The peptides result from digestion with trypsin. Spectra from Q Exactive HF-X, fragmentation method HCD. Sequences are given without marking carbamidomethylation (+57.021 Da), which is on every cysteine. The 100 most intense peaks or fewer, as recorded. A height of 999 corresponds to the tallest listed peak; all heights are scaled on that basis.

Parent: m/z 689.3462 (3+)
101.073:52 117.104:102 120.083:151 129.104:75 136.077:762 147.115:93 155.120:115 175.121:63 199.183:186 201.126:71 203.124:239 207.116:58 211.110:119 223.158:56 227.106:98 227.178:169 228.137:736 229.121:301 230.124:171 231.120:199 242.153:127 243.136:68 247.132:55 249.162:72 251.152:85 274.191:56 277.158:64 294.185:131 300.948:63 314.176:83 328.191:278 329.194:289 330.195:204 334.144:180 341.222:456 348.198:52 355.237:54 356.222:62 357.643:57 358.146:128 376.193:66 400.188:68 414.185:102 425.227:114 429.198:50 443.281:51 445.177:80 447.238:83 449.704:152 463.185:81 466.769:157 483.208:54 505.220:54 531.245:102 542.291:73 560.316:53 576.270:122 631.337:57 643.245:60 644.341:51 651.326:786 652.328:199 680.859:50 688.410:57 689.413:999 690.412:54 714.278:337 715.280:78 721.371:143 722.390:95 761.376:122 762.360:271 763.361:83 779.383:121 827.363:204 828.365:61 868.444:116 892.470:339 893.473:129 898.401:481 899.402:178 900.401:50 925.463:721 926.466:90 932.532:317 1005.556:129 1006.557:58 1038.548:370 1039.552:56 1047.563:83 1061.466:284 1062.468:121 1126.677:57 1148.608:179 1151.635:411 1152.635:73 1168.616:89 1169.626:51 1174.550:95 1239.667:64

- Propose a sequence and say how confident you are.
  MHDVCAIAYLLQPEMFK - 0.99

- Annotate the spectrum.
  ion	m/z
imm(Q)	101.073
imm(F)	120.083
y1-H2O+	129.104
imm(Y)	136.077
y1+	147.115
y2-NH3+	277.158
y2+	294.185
internal IAY	348.198
internal LLQ	355.237
b6++	357.643
internal PEM	358.146
b7++	414.185
y3+	425.227
b8++	449.704
b4+	483.208
internal PEMF	505.220
b5+	643.245
y5+	651.326
y5+ isotope	652.328
b6+	714.278
b6+ isotope	715.280
y6-H2O+	761.376
y6-NH3+	762.360
y6-NH3+ isotope	763.361
y6+	779.383
b7+	827.363
b7+ isotope	828.365
y7+	892.470
y7+ isotope	893.473
b8+	898.401
b8+ isotope	899.402
b8+ 2nd isotope	900.401
y8+	1005.556
y8+ isotope	1006.557
b9+	1061.466
b9+ isotope	1062.468
y9+	1168.616
y9+ isotope	1169.626
b10+	1174.550
y10+	1239.667
Looks chimeric with: VQLIGFGNFEVR, 2+, precursor 689.89. Ions: y1+ 175.121, b2+ 228.137, y2+ 274.191, b3+ 341.222, y6+ 721.371, y7+ 868.444, y8+ 925.463, y9+ 1038.548, y10+ 1151.635